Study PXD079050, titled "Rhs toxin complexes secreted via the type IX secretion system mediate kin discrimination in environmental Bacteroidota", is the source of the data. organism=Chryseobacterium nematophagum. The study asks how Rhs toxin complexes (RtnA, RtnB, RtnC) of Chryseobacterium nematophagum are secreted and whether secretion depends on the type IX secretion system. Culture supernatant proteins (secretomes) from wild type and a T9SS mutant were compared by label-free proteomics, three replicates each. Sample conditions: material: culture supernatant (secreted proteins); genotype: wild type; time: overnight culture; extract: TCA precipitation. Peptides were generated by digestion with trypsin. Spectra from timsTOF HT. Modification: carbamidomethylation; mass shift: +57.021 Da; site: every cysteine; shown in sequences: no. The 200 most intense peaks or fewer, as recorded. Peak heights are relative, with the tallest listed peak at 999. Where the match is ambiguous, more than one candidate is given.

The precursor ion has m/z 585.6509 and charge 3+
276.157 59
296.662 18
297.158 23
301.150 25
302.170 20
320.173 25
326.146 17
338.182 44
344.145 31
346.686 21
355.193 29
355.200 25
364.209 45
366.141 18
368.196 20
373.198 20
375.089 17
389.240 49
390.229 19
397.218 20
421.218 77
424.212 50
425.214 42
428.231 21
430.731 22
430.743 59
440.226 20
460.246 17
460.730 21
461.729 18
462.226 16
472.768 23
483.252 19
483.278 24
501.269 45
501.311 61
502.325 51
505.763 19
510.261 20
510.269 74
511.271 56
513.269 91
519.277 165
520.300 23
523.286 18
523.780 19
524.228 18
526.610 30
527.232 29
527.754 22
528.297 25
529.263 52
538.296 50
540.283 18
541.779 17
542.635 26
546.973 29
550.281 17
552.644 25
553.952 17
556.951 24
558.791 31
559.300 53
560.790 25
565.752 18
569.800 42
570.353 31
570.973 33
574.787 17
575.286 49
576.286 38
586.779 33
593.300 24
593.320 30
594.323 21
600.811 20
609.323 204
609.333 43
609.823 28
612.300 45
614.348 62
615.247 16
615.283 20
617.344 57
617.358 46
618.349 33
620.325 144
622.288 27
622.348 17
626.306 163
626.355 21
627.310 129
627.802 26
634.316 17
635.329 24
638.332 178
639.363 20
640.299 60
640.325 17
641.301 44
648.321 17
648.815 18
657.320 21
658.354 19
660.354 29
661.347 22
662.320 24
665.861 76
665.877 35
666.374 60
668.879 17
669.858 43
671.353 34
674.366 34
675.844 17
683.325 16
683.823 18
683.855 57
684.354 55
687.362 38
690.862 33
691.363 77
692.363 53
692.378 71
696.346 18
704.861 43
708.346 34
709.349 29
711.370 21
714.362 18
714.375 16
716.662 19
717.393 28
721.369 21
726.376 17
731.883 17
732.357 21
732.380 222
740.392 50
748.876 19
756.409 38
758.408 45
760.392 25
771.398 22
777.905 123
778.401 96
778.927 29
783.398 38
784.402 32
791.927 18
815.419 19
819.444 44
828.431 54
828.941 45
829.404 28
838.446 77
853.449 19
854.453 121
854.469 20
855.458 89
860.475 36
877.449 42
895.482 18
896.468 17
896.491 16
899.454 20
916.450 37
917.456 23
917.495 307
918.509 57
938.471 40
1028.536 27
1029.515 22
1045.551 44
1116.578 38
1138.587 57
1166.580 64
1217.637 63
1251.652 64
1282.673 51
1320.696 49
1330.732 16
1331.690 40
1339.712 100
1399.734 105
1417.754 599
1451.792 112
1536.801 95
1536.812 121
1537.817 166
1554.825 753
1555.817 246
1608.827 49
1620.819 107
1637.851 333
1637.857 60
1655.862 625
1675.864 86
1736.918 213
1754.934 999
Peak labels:
1754.934	parent
1554.825	y14
1655.862	y15
1417.754	y13
1637.851	y15-H2O
917.495	y8
1555.817	y14 isotope
732.380	y6
609.323	y11 2+
1537.817	y14-NH3
777.905	y14 2+
1399.734	y13-H2O
778.401	y14 2+ isotope
1536.801	y14-H2O
838.446	b8
665.861	y12 2+
692.378	b7-H2O
1217.637	y11
430.743	y7 2+
276.157	y2
617.344	y5
683.855	b13 2+
1138.587	b11
684.354	b13 2+ isotope
828.431	y15 2+
502.325	y4
740.392	b14 2+
538.296	b5
389.240	y3
1608.827	b15
819.444	y15-H2O 2+
1045.551	y9
338.182	b3
877.449	b9-H2O
569.800	b11 2+
1116.578	y10
860.475	y7
618.349	y5 isotope
344.145	internal DDL
558.791	y10 2+
609.823	y11 2+ isotope
1028.536	y9-NH3
560.790	b11-H2O 2+
301.150	internal TAQ
320.173	b6 2+
346.686	b7-H2O 2+
302.170	internal SLT
600.811	y11-NH3 2+
523.286	y9 2+
714.362	y6-H2O
731.883	b14-NH3 2+
326.146	internal THS
550.281	y10-NH3 2+
1330.732	y12
ID: VTHSLTAQGKDDLIEK [confident, 99%]
Modified residues: none | Elemental formula: C75H127N21O27 | Monoisotopic mass: 1753.9210 Da | Error: +5.6 ppm | Intensity explained: 53% | Cleavages seen: 15 of 15 | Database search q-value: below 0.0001 | Neutral mass: 1753.931 Da | Order not fixed by the main ion series: none